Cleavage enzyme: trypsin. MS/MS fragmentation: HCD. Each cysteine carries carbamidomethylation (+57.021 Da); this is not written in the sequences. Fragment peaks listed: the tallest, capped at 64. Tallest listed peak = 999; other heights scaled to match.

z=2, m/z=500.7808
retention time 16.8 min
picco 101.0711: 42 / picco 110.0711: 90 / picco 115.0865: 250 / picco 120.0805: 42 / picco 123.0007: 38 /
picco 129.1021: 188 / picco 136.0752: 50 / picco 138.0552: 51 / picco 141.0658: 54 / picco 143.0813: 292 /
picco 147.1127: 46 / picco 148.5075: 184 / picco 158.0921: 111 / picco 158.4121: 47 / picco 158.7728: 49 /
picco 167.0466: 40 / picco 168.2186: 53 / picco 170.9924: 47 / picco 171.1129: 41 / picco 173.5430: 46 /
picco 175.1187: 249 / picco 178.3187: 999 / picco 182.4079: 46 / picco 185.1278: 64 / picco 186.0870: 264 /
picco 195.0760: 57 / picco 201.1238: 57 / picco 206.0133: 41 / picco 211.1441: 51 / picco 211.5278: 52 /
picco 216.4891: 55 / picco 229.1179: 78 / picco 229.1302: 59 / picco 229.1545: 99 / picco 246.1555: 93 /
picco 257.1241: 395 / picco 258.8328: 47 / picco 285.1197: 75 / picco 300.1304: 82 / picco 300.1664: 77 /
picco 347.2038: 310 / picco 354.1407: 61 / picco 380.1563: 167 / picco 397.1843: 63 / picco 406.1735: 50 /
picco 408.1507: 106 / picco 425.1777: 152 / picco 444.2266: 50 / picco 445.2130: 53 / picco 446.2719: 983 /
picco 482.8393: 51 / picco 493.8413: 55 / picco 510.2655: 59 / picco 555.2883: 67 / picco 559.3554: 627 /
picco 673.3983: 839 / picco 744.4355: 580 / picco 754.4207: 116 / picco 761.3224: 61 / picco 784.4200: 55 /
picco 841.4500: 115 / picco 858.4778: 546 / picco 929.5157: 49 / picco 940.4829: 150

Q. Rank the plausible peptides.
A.
* AANANIVTAR [99%]

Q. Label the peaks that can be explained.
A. 115.0865 [a2], 143.0813 [b2], 158.0921 [y1-NH3], 175.1187 [y1], 186.0870 [int. AN], 201.1238 [int. VT], 229.1302 [a3], 246.1555 [y2], 257.1241 [b3], 300.1304 [int. NAN], 347.2038 [y3], 425.1777 [b5-NH3], 446.2719 [y4], 555.2883 [b6], 559.3554 [y5], 673.3983 [y6], 744.4355 [y7], 841.4500 [y8-NH3], 858.4778 [y8], 929.5157 [y9]

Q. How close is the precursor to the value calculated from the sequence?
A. theoretical_mz=500.7803; error=+0.9 ppm.

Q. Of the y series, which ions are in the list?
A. y1, y2, y3, y4, y5, y6, y7, y8 and y9.